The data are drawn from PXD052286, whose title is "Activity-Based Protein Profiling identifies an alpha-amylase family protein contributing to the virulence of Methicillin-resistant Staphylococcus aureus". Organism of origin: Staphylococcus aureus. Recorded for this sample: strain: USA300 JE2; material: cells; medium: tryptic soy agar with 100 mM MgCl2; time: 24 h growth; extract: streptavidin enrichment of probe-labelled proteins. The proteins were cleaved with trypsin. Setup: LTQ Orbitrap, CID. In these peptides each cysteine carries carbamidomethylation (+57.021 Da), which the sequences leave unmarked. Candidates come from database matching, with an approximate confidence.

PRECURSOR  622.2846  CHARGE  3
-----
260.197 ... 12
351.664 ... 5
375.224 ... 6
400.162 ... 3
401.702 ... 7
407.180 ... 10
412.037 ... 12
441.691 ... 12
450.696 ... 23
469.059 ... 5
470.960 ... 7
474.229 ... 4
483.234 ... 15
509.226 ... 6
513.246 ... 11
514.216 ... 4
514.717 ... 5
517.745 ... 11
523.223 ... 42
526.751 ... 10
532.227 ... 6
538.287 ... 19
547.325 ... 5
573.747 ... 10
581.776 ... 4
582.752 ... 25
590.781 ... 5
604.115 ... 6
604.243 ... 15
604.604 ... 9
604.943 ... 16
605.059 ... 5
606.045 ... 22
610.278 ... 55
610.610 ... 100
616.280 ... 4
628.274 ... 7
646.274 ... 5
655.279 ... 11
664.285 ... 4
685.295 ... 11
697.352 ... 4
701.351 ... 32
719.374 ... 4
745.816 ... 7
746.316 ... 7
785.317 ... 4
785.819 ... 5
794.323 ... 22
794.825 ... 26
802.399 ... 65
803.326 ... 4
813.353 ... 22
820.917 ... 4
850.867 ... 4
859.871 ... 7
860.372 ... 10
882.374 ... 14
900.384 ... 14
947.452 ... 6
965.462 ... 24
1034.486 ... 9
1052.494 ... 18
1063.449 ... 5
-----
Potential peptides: {"HFDLN[Deamidated]GQSYTYYDLK": "confident, 99%"}
PTMs: deamidation on N5 | Molecular formula: C86H117N19O28 | Precursor mass error: +0.2 ppm | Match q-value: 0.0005 | Protein match: Aconitate hydratase A (acnA, P63433) | Neutral mass: 1863.832 Da | Residues the ladder does not order: H1-D3
Ions assigned: 802.399 [y6]; 523.223 [b9-H2O^2]; 701.351 [y5]; 794.825 [b13-H2O^2 iso1]; 582.752 [b10^2]; 965.462 [y7]; 450.696 [b8^2]; 813.353 [b7]; 794.323 [b13-H2O^2]; 538.287 [y4]; 1052.494 [y8]; 483.234 [y7^2]; 900.384 [b8]; 882.374 [b8-H2O]; 260.197 [y2]; 441.691 [b8-H2O^2]; 655.279 [b11-H2O^2]; 685.295 [b6]; 517.745 [y8-H2O^2]; 513.246 [b4]; 407.180 [b7^2]; 573.747 [b10-H2O^2]; 526.751 [y8^2]; 860.372 [b14^2 iso1]; 1034.486 [y8-H2O]; 859.871 [b14^2]; 746.316 [b12^2 iso1]; 745.816 [b12^2]; 628.274 [b5]; 401.702 [y6^2]; 947.452 [y7-H2O]; 375.224 [y3]; 532.227 [b9^2]; 590.781 [y9^2]; 1063.449 [b9]; 581.776 [y9-H2O^2]; 803.326 [b13^2]; 850.867 [b14-H2O^2]; 474.229 [y7-H2O^2]; 616.280 [p-H2O^3]; 664.285 [b11^2]; 400.162 [b3]